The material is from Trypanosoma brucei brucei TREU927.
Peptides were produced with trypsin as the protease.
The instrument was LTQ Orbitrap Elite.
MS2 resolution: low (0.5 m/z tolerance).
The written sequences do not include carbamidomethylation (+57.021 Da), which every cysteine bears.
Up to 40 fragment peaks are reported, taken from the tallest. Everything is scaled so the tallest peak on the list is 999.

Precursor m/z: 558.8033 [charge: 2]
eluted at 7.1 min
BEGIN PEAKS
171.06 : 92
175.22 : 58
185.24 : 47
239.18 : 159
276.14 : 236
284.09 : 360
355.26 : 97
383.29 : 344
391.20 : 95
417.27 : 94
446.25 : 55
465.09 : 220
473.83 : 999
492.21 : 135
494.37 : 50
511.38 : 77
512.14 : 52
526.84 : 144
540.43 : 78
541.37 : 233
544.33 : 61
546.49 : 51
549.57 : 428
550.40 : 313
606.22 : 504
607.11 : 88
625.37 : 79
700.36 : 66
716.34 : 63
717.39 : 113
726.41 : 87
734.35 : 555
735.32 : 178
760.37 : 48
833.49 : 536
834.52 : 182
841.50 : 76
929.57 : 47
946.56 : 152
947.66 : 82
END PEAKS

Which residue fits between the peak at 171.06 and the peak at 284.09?
Gap 113.03: leucine or isoleucine (L/I), residue mass 113.08.

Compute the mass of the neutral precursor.
1115.592 Da, from (m/z − 1.00728) × 2.

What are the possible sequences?
AVIVQNTDTR (prob. 0.99)

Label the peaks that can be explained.
  171.06 b2
  175.22 y1
  276.14 y2
  284.09 b3
  355.26 a4
  383.29 b4
  391.20 y3
  417.27 y7++
  473.83 y8++
  492.21 y4
  494.37 b5-NH3
  511.38 b5
  549.57 p-H2O++
  606.22 y5
  607.11 y5 isotope
  625.37 b6
  716.34 y6-H2O
  717.39 y6-NH3
  726.41 b7
  734.35 y6
  735.32 y6 isotope
  833.49 y7
  834.52 y7 isotope
  841.50 b8
  929.57 y8-NH3
  946.56 y8
  947.66 y8 isotope

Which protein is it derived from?
60S ribosomal protein L27, putative (Tb11.01.7535, Q381J6), residues 22 to 31.

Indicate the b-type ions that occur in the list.
b2, b3, b4, b5, b6, b7 and b8.